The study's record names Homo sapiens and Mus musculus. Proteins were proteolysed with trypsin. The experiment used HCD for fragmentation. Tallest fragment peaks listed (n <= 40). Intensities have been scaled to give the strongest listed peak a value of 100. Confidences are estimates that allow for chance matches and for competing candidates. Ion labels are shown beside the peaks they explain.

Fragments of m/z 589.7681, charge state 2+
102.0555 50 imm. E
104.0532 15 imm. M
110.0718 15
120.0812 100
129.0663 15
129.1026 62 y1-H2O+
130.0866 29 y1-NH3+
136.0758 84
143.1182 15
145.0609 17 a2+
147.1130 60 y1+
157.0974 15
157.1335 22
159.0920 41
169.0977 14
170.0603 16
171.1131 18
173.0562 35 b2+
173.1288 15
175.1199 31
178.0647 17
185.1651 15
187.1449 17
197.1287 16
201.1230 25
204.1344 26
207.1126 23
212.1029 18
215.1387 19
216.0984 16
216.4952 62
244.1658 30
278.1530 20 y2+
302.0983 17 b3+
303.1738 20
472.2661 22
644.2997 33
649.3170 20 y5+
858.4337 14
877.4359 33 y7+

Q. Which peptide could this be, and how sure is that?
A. DGEDLEELMK
Reliability: secure, 99%

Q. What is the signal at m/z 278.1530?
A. The ion y2+ accounts for m/z 278.1530: the last 2 residues (MK), charge 1+.

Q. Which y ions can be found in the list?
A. y1, y2, y5 and y7.

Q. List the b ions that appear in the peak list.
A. b2 and b3.